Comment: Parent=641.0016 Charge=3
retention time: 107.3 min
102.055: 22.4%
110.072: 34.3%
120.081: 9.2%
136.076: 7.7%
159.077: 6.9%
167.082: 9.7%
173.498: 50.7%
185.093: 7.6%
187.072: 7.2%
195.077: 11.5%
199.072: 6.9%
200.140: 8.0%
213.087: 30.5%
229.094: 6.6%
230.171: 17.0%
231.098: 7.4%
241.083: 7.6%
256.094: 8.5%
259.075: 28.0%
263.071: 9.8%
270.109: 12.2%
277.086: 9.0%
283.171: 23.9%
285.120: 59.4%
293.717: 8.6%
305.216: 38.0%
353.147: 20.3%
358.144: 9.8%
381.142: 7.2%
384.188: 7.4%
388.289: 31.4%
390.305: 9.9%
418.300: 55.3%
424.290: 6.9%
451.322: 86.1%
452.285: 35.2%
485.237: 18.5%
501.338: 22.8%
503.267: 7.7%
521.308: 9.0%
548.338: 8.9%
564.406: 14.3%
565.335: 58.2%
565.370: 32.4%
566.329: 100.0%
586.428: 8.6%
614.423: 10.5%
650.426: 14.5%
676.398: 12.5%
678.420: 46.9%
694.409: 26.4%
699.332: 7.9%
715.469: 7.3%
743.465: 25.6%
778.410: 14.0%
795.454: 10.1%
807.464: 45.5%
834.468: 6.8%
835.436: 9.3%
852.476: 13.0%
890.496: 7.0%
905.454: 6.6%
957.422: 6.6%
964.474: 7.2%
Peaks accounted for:
451.322 y1
565.370 y2
694.409 y3
795.454 y4
852.476 y5
418.300 b1
565.335 b2
678.420 b3
807.464 b4
548.338 y2-17
676.398 y3-18
834.468 y5-18
501.338 b2-64
614.423 b3-64
743.465 b4-64
890.496 b5-64
390.305 a1
650.426 a3
102.055 imm. E
305.216 tag ion
Top candidate: (tmtpro)-LM(ox)IEM(ox)DGTENK(tmtpro)
Certainty: secure, 99%
Not ruled out: none in contention
Elemental formula: C68[13C]14H139N15[15N]4O28S2 | Monoisotopic mass: 1919.9829 Da | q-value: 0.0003 | Stretches of unproven order: M5-D6
Another precursor seems to contribute: (tmtpro)-FNPDGEEEDVTVHE/3 at m/z 640.96, with y2 285.120, y3 384.188, y4 485.237, b2 566.329, y6 699.332, b4 778.410, b5 835.436, y8 957.422, b6 964.474

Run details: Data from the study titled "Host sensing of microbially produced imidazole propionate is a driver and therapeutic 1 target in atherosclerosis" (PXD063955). Material from Mus musculus was analysed. Digest: trypsin. MS2 spectra: HCD, acquired on Orbitrap Fusion.